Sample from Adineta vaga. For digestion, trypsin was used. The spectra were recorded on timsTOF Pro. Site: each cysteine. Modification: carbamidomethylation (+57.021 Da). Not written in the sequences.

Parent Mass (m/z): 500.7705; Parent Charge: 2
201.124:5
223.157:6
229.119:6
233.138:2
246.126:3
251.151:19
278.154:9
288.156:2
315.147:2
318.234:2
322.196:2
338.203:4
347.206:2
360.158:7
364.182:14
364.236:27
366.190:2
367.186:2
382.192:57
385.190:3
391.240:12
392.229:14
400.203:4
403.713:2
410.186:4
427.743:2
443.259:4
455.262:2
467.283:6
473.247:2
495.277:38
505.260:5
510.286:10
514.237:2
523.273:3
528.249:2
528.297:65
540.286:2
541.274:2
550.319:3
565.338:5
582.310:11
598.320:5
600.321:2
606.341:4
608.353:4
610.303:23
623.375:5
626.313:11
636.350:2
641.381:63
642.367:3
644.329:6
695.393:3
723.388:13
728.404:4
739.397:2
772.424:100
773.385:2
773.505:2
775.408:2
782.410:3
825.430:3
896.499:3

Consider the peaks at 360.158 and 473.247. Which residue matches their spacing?
The two peaks differ by 113.089; this matches leucine or isoleucine (L/I), residue mass 113.084.

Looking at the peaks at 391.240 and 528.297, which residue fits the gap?
The residue mass of histidine (H) is 137.059, which matches the gap of 137.057.

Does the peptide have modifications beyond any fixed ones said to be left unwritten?
No, none.

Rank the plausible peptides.
* DLMLHLMK - almost certain, 99%

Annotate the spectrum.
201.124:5 a2
223.157:6 int(LH-CO)
229.119:6 b2
233.138:2 none
246.126:3 none
251.151:19 int(LH)
278.154:9 y2
288.156:2 none
315.147:2 none
318.234:2 none
322.196:2 none
338.203:4 none
347.206:2 none
360.158:7 b3
364.182:14 none
364.236:27 int(LHL)
366.190:2 none
367.186:2 none
382.192:57 int(MLH)
385.190:3 none
391.240:12 y3
392.229:14 none
400.203:4 none
403.713:2 none
410.186:4 none
427.743:2 none
443.259:4 y7^2+
455.262:2 none
467.283:6 none
473.247:2 b4
495.277:38 int(LMLH)
505.260:5 none
510.286:10 y4-H2O
514.237:2 none
523.273:3 none
528.249:2 none
528.297:65 y4
540.286:2 none
541.274:2 none
550.319:3 none
565.338:5 none
582.310:11 a5
598.320:5 none
600.321:2 none
606.341:4 none
608.353:4 none
610.303:23 b5
623.375:5 none
626.313:11 none
636.350:2 none
641.381:63 y5
642.367:3 none
644.329:6 none
695.393:3 a6
723.388:13 b6
728.404:4 none
739.397:2 none
772.424:100 y6
773.385:2 none
773.505:2 none
775.408:2 none
782.410:3 none
825.430:3 none
896.499:3 none

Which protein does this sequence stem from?
dTDP-D-glucose 4,6-dehydratase (EDS130_LOCUS8123, A0A813XBE7, Adineta ricciae), residues 379 to 386; number of other genes with the same peptide: 7.

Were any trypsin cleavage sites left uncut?
None were missed.

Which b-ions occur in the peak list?
b2, b3, b4, b5 and b6.

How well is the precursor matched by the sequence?
That is an error of +1.9 ppm, since the calculated m/z is 500.7695.